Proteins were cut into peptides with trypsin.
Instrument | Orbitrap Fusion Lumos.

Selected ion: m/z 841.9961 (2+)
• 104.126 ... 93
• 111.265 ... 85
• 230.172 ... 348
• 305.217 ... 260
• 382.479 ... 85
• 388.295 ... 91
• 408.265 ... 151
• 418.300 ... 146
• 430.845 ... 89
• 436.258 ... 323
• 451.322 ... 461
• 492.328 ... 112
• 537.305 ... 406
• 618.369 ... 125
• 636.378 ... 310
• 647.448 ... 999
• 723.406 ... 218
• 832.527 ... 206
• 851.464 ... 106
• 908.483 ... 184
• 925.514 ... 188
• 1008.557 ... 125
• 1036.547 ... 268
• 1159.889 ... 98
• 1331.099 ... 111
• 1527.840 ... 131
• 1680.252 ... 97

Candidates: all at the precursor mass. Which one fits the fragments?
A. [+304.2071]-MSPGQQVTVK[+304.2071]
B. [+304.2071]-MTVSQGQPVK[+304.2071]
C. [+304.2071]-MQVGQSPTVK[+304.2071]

B - [+304.2071]-MTVSQGQPVK[+304.2071].

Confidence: 99%
Identified fragments:
647.448,y3
451.322,y1
537.305,b2
436.258,b1
636.378,b3
1036.547,b7
305.217,tag ion
723.406,b4
832.527,y5
908.483,b6
408.265,a1
618.369,b3-H2O
1008.557,a7
851.464,b5